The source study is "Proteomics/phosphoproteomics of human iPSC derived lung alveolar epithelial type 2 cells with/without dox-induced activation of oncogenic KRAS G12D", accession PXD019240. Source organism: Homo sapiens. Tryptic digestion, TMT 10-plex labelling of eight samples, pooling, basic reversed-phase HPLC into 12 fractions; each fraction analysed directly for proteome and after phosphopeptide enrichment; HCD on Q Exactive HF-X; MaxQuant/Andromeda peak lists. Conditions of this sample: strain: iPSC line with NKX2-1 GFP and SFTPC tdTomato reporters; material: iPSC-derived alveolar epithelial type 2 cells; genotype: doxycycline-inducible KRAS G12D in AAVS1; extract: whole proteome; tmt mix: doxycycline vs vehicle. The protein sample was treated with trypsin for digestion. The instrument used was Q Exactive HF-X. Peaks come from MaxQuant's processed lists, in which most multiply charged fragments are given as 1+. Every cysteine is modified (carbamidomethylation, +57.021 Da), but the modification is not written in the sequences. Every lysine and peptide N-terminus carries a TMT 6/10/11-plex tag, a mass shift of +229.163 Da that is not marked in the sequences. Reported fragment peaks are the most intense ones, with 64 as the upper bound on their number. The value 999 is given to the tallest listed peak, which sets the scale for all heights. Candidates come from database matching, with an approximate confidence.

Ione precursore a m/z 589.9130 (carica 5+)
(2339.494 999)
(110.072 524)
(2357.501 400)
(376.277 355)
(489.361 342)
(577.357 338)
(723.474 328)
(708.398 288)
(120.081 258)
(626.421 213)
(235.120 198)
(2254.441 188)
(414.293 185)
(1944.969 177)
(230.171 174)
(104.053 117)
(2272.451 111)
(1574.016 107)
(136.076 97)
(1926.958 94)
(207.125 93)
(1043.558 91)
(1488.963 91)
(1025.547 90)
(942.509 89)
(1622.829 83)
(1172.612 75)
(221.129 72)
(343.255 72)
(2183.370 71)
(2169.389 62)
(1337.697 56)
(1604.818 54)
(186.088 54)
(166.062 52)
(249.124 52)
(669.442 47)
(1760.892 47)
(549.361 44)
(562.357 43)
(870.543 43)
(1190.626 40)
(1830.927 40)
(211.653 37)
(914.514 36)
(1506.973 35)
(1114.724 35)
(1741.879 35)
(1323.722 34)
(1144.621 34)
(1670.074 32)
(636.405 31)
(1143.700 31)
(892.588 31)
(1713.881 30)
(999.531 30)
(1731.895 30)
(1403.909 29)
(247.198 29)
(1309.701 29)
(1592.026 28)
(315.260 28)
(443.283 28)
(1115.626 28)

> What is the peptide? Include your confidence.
{"LAYMPHTFFIGDHANMFPHLK": 0.99}

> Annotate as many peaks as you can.
376.277	y1
489.361	y2
626.421	y3
723.474	y4
870.543	y5
1115.626	y7
1323.722	y9
343.255	b1
414.293	b2
577.357	b3
708.398	b4
942.509	b6
1043.558	b7
1190.626	b8
1337.697	b9
1622.829	b12
1830.927	b14
1944.969	b15
1025.547	b7-H2O
1172.612	b8-H2O
1604.818	b12-H2O
1741.879	b13-H2O
1926.958	b15-H2O
315.260	a1
549.361	a3
914.514	a6
1309.701	a9
186.088	internal AN
207.125	internal PH-CO
221.129	internal TF-CO
235.120	internal PH
249.124	internal TF
104.053	imm M
110.072	imm H
120.081	imm F
136.076	imm Y
230.171	tag ion

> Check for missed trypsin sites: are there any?
No missed cleavages.